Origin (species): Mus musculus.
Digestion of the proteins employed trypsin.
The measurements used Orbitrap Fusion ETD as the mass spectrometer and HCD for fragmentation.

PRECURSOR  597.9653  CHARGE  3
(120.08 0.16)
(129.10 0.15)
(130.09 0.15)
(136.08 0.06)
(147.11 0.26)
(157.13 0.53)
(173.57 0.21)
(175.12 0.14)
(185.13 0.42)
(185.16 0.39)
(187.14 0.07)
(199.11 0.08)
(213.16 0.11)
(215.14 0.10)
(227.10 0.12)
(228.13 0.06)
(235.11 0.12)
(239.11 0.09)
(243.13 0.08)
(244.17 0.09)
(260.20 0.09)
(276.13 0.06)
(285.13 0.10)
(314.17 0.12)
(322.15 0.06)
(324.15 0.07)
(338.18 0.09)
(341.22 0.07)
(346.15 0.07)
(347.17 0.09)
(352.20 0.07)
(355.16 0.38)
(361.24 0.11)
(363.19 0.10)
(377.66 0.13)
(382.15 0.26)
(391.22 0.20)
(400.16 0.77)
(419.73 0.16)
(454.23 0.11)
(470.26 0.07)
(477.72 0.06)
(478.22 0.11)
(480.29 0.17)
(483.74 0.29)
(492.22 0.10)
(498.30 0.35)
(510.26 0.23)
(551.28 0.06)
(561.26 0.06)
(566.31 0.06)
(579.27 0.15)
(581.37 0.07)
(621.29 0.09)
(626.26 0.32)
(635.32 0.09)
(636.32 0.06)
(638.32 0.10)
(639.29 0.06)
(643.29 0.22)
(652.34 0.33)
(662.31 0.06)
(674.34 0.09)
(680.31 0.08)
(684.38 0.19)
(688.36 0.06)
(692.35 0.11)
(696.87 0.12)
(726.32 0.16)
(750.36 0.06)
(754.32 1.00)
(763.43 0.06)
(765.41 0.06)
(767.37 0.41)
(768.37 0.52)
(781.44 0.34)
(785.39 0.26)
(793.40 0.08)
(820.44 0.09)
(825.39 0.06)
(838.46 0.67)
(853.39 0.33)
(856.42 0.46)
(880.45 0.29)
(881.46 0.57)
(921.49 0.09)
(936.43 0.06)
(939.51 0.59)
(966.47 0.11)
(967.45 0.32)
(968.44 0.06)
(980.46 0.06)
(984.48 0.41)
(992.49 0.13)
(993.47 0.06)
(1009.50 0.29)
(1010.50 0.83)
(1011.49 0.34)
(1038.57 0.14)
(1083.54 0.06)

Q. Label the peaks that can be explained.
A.
ion	m/z
y1 +K	147.11
y2 +L	260.20
y3 +T	361.24
y4 +H	498.30
y5 +W	684.38
y6 +P	781.44
y6²⁺	391.22
y7 +G	838.46
y7²⁺	419.73
y8 +T	939.51
y8²⁺	470.26
y9 +V	1038.57
y12²⁺ +PEQ	696.87
b3 +DFH	400.16
b5 +PE	626.26
b6 +Q	754.32
b6²⁺	377.66
b7 +V	853.39
b8²⁺ +T	477.72
y1-H2O	129.10
y1-NH3	130.09
y4-H2O	480.29
y6-H2O	763.43
y8-H2O	921.49
y12-NH3²⁺	688.36
b3-H2O	382.15
b8-H2O	936.43
b11-NH3²⁺	639.29
a2	235.11
a6	726.32
a7	825.39
int. HTL	352.20
int. PEQ	355.16
int. PEQV	454.23
int. GPWH	478.22
int. HPEQ	492.22
F immonium	120.08

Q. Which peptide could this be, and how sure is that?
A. DFHPEQVTGPWHTLK [high]

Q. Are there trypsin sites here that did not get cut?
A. None present.